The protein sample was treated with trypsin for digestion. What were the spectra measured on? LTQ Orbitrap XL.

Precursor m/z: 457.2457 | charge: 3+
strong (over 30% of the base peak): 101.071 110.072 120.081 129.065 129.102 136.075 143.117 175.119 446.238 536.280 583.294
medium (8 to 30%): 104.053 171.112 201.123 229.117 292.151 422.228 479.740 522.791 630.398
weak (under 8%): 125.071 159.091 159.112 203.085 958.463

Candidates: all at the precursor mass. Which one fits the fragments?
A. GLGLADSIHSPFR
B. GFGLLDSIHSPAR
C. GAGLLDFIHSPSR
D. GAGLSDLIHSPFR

Which one? C, GAGLLDFIHSPSR.

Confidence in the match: high, 99%
Marked peaks:
a2	101.071
immonium H	110.072
immonium F	120.081
b2	129.065
int GL-CO	143.117
int GL	171.112
y1	175.119
int LD-CO	201.123
int LD	229.117
y5²⁺	292.151
y7²⁺	422.228
y4	446.238
y8²⁺	479.740
y9²⁺	536.280
y5	583.294
y8	958.463